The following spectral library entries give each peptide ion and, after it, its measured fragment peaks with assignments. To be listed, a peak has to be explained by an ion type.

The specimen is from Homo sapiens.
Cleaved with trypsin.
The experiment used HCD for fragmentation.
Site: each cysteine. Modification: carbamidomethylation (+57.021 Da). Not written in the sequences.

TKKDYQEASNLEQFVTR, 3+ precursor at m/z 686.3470
1. 136.0757,20.8% (Imm-Y)
2. 175.1188,15.2% (y1)
3. 202.0823,9.9% (internal SN)
4. 212.1395,5.2% (b2-H2O)
5. 230.1497,8.6% (b2)
6. 240.0979,4.5% (internal QE-H2O)
7. 243.1336,4.0% (internal LE)
8. 258.1083,5.6% (internal QE)
9. 259.1395,4.4% (y2-NH3)
10. 276.1665,20.4% (y2)
11. 316.6791,4.8% (y5-H2O^2)
12. 375.2362,21.2% (y3)
13. 447.2241,4.1% (b7^2)
14. 473.7329,4.7% (b8-H2O^2)
15. 482.7410,9.1% (b8^2)
16. 517.2542,4.9% (b9-H2O^2)
17. 522.3043,46.4% (y4)
18. 526.2545,5.9% (b9^2)
19. 574.2717,7.1% (b10-H2O^2)
20. 574.7658,9.2% (b10-NH3^2)
21. 583.2793,11.3% (b10^2)
22. 583.7791,11.8% (b10^2+i)
23. 631.3114,5.0% (b11-NH3^2)
24. 632.3489,5.1% (y5-H2O)
25. 633.3378,12.7% (y5-NH3)
26. 636.3366,6.2% (b5)
27. 639.8224,12.5% (b11^2)
28. 650.3625,79.2% (y5)
29. 680.6719,7.9% (prec-NH3^3)
30. 695.8226,4.2% (b12-NH3^2)
31. 704.3408,4.6% (b12^2)
32. 704.8435,5.0% (b12^2+i)
33. 761.3970,12.7% (y6-H2O)
34. 764.3878,8.1% (b6)
35. 779.4040,100.0% (y6)
36. 892.4892,32.2% (y7)
37. 914.4476,4.9% (y15^2)
38. 964.4734,8.8% (b8)
39. 989.5037,5.2% (y8-NH3)
40. 1006.5309,23.9% (y8)
41. 1051.5046,5.7% (b9)
42. 1076.5438,7.3% (y9-NH3)
43. 1093.5604,29.0% (y9)
44. 1164.5908,7.0% (y10)
45. 1278.6340,4.0% (b11)
46. 1293.6428,4.2% (y11)
Confidence: 0.98

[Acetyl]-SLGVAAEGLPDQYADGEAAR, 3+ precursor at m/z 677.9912
1. 136.0756,40.2% (Imm-Y)
2. 143.0817,4.7% (internal AA)
3. 175.1186,9.2% (y1)
4. 185.0919,6.5% (internal PD-CO)
5. 187.0710,5.7% (internal EG)
6. 201.0868,4.7% (internal AE)
7. 213.0868,25.9% (internal PD)
8. 215.1389,16.9% (a2)
9. 225.1230,11.7% (b2-H2O)
10. 243.1331,5.2% (b2)
11. 246.1557,4.8% (y2)
12. 258.1084,12.3% (internal AEG)
13. 282.1445,40.8% (b3-H2O)
14. 300.1544,11.6% (b3)
15. 317.1927,19.7% (y3)
16. 329.1447,13.6% (internal AAEG)
17. 341.1454,47.1% (internal PDQ)
18. 371.1905,5.4% (internal VAAE)
19. 381.2128,25.7% (b4-H2O)
20. 452.2504,29.5% (b5-H2O)
21. 481.7192,6.0% (y9-H2O^2)
22. 503.2571,72.7% (y5)
23. 523.2872,13.7% (b6-H2O)
24. 588.2516,11.9% (y11-NH3^2)
25. 596.7643,42.6% (y11^2)
26. 618.2836,69.9% (y6)
27. 652.3273,8.0% (b7-H2O)
28. 689.3201,100.0% (y7)
29. 709.3505,23.6% (b8-H2O)
30. 822.4380,7.5% (b9-H2O)
31. 840.4495,5.4% (b9)
32. 852.3833,54.2% (y8)
33. 963.4141,17.2% (y9-NH3)
34. 980.4437,18.5% (y9)
35. 1095.4700,14.8% (y10)
36. 1192.5222,54.6% (y11)
Confidence: 0.99

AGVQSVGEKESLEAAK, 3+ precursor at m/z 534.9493
1. 129.0658,16.1% (b2)
2. 129.1022,100.0% (y1-H2O)
3. 130.0861,29.1% (y1-NH3)
4. 147.1128,54.6% (y1)
5. 157.0970,10.1% (internal GV)
6. 159.1127,27.1% (internal SV-CO)
7. 187.1076,10.0% (internal SV)
8. 198.0870,13.1% (internal QS-H2O)
9. 200.1391,9.1% (a3)
10. 201.1235,9.8% (y2-NH3)
11. 216.0979,13.3% (internal QS)
12. 218.1497,38.1% (y2)
13. 228.1340,27.1% (b3)
14. 285.1552,9.5% (internal GVQ)
15. 289.1869,34.4% (y3)
16. 297.1555,14.0% (internal VQS-H2O)
17. 315.1654,13.3% (internal VQS)
18. 418.2295,15.5% (y4)
19. 531.2765,26.2% (y10^2)
20. 580.8113,19.0% (y11^2)
21. 618.3454,23.2% (y6)
22. 624.3270,31.6% (y12^2)
23. 679.3516,33.4% (y13-H2O^2)
24. 679.8438,68.0% (y13-NH3^2)
25. 688.3564,24.8% (y13^2)
26. 729.3742,8.0% (y7-H2O)
27. 747.3869,34.1% (y7)
28. 766.4034,13.4% (y15^2)
29. 875.4836,17.5% (y8)
30. 1061.5459,43.3% (y10)
31. 1160.6155,10.6% (y11)
32. 1247.6484,17.7% (y12)
Confidence: 0.99

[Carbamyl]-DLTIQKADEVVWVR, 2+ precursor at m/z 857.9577
1. 175.1193,36.1% (y1)
2. 187.1438,12.3% (internal LT-CO)
3. 197.1276,10.1% (internal LT-H2O)
4. 201.1227,6.5% (internal EV-CO)
5. 215.1386,16.3% (internal LT)
6. 229.1177,10.6% (internal EV)
7. 242.1503,13.5% (internal IQ)
8. 244.1281,6.0% (a2)
9. 257.1606,20.5% (y2-NH3)
10. 272.1240,48.4% (b2)
11. 274.1862,5.9% (y2)
12. 355.1613,100.0% (b3-H2O)
13. 373.1724,45.0% (b3)
14. 460.2674,19.7% (y3)
15. 468.2470,25.2% (b4-H2O)
16. 559.3348,14.0% (y4)
17. 606.3334,10.9% (y10-H2O^2)
18. 606.8289,17.8% (y10-NH3^2)
19. 658.4051,17.9% (y5)
20. 787.4451,28.1% (y6)
21. 902.4768,36.3% (y7)
22. 973.5084,87.5% (y8)
23. 1101.6063,65.8% (y9)
24. 1211.6577,5.3% (y10-H2O)
25. 1212.6412,27.3% (y10-NH3)
26. 1229.6600,47.2% (y10)
27. 1342.7443,22.2% (y11)
Confidence: 0.99

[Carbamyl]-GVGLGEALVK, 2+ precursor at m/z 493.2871
1. 101.0348,5.0% (b1)
2. 102.0552,6.9% (Imm-E)
3. 129.1021,49.2% (y1-H2O)
4. 130.0861,18.2% (y1-NH3)
5. 143.1177,16.4% (internal GL-CO)
6. 147.1125,37.0% (y1)
7. 157.0968,20.0% (internal VG)
8. 171.1121,5.8% (internal GL)
9. 172.1074,17.4% (a2)
10. 200.1024,55.4% (b2)
11. 246.1798,16.6% (y2)
12. 257.1234,100.0% (b3)
13. 359.2678,7.7% (y3)
14. 370.2072,9.8% (b4)
15. 371.1918,13.7% (internal LGEA)
16. 430.3018,12.9% (y4)
17. 484.2845,8.0% (prec-H2O^2)
18. 559.3461,6.6% (y5)
19. 616.3651,91.8% (y6)
20. 729.4503,22.6% (y7)
21. 786.4699,100.0% (y8)
Confidence: 0.99